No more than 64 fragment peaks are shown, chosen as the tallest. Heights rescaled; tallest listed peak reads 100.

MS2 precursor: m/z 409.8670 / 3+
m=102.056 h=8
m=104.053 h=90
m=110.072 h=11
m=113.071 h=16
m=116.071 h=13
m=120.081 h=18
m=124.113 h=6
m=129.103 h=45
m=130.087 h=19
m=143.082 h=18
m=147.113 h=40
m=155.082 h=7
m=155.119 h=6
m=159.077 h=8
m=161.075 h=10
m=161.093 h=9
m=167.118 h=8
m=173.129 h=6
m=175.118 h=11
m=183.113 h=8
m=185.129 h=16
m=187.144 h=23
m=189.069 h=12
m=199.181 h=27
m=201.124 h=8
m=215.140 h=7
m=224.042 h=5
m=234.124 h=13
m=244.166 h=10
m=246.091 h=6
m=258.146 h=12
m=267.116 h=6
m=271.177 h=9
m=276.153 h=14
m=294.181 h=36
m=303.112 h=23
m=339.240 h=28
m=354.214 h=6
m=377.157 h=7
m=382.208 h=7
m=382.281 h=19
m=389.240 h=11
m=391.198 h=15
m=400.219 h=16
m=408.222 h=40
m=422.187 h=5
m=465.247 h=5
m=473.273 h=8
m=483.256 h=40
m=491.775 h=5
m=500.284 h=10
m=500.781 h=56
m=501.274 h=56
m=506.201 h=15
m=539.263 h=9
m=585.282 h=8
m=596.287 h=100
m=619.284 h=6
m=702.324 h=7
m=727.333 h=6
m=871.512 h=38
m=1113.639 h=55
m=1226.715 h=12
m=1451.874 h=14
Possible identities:
1. KAAETMGMNFK: near certain, 99%
Mods: none
Formula: C52H86N14O16S2
Calculated monoisotopic mass: 1226.5788 Da
Precursor mass error: +0.3 ppm
Intensity explained: 54%
Source protein: Bifunctional protein FolD (folD, P54382)
Protein positions: 55-65
Observed mass: 1226.579 Da
Residues the ladder does not order: K1-A3
Labelled peaks: 147.113 y1 +K, 294.181 y2 +F, 408.222 y3 +N, 539.263 y4 +M, 596.287 y5 +G, 727.333 y6 +M, 271.177 b3 +KAA, 400.219 b4 +E, 501.274 b5 +T, 129.103 y1-H2O, 130.087 y1-NH3, 391.198 y3-NH3, 183.113 b2-NH3, 382.208 b4-H2O, 483.256 b5-H2O, 473.273 a5, 143.082 int. AA, 161.075 int. MG-CO, 189.069 int. MG, 246.091 int. MN, 303.112 int. GMN, 102.056 E immonium, 104.053 M immonium, 120.081 F immonium

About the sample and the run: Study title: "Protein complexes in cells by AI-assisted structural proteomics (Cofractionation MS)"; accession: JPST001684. Sampled organism(s): Bacillus subtilis subsp. subtilis str. 168. The sample: strain: 168. Digestion protease: trypsin. Mass spectrometer: Q Exactive.